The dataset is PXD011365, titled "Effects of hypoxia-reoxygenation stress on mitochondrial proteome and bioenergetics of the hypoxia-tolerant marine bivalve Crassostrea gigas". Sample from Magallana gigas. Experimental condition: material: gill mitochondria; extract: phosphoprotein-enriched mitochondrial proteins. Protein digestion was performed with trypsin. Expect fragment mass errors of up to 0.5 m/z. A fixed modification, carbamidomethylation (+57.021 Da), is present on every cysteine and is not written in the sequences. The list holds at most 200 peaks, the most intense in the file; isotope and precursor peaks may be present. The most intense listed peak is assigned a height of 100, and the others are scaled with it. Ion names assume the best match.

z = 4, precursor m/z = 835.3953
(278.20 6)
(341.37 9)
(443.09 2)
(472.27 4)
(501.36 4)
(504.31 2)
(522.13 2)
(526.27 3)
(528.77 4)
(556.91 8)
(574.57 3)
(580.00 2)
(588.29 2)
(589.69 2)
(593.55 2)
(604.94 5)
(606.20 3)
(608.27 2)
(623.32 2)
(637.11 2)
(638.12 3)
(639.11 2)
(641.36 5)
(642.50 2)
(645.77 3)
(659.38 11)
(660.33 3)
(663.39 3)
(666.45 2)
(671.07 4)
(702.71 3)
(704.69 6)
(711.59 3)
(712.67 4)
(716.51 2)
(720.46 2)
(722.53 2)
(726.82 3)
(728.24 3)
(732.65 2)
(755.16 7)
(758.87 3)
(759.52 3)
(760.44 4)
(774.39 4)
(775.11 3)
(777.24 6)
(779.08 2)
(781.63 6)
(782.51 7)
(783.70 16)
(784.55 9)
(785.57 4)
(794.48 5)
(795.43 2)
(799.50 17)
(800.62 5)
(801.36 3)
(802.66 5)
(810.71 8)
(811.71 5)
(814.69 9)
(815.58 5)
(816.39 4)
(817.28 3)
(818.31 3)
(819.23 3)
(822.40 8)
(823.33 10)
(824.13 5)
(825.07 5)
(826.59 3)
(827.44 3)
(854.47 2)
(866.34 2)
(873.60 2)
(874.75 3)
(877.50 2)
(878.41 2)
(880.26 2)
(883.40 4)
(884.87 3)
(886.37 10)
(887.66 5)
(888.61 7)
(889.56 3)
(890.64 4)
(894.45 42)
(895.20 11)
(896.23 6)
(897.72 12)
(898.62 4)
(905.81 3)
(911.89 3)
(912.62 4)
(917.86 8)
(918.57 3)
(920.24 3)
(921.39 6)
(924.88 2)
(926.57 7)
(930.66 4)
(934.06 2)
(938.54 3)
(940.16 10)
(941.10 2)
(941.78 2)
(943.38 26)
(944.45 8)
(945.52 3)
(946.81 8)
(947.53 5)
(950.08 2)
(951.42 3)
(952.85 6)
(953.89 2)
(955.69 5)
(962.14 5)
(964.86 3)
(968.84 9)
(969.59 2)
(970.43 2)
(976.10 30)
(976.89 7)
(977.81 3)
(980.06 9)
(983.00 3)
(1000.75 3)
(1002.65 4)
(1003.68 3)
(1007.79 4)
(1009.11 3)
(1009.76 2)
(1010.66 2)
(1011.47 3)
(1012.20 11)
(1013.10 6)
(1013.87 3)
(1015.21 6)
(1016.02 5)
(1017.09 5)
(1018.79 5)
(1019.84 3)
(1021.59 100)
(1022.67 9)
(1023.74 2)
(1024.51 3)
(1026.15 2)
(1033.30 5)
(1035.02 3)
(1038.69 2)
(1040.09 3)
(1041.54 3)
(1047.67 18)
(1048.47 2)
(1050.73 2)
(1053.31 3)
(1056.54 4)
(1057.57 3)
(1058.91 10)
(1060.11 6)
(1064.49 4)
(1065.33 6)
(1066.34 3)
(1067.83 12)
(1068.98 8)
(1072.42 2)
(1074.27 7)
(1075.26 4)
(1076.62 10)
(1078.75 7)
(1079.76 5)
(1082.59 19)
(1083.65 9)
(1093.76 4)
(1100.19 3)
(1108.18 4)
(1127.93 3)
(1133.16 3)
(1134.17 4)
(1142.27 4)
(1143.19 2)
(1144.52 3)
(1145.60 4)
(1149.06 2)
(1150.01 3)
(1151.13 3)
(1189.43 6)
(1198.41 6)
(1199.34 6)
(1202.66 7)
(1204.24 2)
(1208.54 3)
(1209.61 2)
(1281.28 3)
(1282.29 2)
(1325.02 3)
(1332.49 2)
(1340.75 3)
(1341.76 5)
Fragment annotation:
* 278.20 = y2
* 556.91 = b12++
* 588.29 = b6
* 659.38 = y5 or b7
* 823.33 = y14++
* 886.37 = y7
* 894.45 = y24+++
* 917.86 = y25+++
* 940.16 = b27+++
* 943.38 = y8
* 946.81 = y26+++
* 968.84 = b19++
* 976.10 = y27+++
* 1021.59 = b29+++ or y17-NH3++
* 1041.54 = b11
* 1047.67 = y29+++
* 1056.54 = y9
* 1057.57 = y9 M+1
* 1076.62 = b21++
Match: TPSQSSAPSTPAAPQREELESMLGNLHEDMK
Conf.: 98%
Mods: none
Monoisotopic mass: 3337.5555 Da
Error: -1.0 ppm
Measured neutral mass: 3337.552 Da